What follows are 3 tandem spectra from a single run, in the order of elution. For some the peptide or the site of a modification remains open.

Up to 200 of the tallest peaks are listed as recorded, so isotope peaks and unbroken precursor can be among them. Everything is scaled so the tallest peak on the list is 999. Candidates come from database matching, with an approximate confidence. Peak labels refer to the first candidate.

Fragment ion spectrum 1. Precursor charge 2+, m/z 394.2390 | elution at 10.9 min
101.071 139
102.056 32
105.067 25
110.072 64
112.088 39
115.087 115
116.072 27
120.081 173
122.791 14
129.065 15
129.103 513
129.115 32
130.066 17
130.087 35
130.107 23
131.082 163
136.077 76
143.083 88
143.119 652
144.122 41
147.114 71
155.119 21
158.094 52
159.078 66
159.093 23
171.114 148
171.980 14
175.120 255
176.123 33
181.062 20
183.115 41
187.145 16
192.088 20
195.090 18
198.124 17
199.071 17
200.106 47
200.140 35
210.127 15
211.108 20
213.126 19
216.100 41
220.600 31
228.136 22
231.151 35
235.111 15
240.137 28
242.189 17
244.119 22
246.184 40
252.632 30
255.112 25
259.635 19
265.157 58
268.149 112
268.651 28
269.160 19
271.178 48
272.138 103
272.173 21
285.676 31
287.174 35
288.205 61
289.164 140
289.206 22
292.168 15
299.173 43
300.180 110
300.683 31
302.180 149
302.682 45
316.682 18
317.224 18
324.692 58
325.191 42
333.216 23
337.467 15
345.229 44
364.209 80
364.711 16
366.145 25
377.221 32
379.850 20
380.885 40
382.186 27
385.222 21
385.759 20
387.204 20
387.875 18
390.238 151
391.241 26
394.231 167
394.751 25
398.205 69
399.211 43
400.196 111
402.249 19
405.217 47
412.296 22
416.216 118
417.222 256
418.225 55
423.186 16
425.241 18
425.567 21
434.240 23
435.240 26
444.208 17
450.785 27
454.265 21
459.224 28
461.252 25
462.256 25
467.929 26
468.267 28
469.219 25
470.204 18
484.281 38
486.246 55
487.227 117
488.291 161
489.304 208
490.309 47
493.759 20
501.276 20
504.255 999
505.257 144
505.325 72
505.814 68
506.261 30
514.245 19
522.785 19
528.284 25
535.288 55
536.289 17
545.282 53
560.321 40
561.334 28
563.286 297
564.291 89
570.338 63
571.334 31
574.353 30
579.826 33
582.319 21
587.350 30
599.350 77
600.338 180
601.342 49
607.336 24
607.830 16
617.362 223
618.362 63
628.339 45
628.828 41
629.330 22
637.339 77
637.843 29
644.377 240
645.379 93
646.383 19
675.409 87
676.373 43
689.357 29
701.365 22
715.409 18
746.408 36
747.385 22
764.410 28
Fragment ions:
m/z 101.071: Imm-Q
m/z 129.103: y1-H2O+
m/z 130.087: y1-NH3+
m/z 143.119: a2+
m/z 144.122: a2+ iso1
m/z 147.114: y1+
m/z 171.114: b2+
m/z 246.184: y2+
m/z 271.178: a3+
m/z 299.173: b3+
m/z 300.180: y6-H2O++
m/z 300.683: y6-H2O++ iso1
m/z 333.216: y3+
m/z 390.238: y4+
m/z 391.241: y4+ iso1
m/z 489.304: y5+
m/z 490.309: y5+ iso1
m/z 599.350: y6-H2O+
m/z 600.338: y6-NH3+
m/z 601.342: y6-NH3+ iso1
m/z 617.362: y6+
m/z 618.362: y6+ iso1
First choice: GLQVGSVK, probability 0.95
Modified residues: none
Intensity explained: 27%
From protein: Citrate lyase beta subunit-like (DEACI_2824, A0A8S0XZ75)
Taxon: Acididesulfobacillus acetoxydans
Order taken from the database: G1-L2

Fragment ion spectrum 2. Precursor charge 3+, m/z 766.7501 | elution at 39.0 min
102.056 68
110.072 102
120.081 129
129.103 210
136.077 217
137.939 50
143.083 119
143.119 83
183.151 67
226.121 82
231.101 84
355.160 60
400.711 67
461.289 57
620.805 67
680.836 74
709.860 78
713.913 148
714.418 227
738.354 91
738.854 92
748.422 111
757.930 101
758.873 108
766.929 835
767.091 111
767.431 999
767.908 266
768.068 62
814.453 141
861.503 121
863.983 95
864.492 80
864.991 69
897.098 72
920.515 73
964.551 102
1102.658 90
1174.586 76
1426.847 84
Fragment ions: -
First choice: no peptide assigned

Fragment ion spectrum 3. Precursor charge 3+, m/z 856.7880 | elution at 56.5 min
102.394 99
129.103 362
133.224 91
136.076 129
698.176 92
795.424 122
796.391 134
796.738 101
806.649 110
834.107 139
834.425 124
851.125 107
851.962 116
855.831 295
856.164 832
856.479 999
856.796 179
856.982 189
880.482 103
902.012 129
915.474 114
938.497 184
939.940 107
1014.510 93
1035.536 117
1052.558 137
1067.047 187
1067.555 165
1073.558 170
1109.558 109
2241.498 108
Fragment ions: -
First choice: unknown

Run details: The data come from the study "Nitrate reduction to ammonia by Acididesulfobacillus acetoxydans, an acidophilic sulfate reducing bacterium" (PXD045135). The sample is from Acididesulfobacillus acetoxydans. Experimental condition: strain: DSM 29876; material: cells; medium: anoxic basal medium with glycerol and yeast extract; time: mid-exponential phase; treatment: sulfate as electron acceptor (20 mM sulfate). The proteins had been digested by trypsin. Fragmentation by HCD; spectra measured on Orbitrap Exploris 480.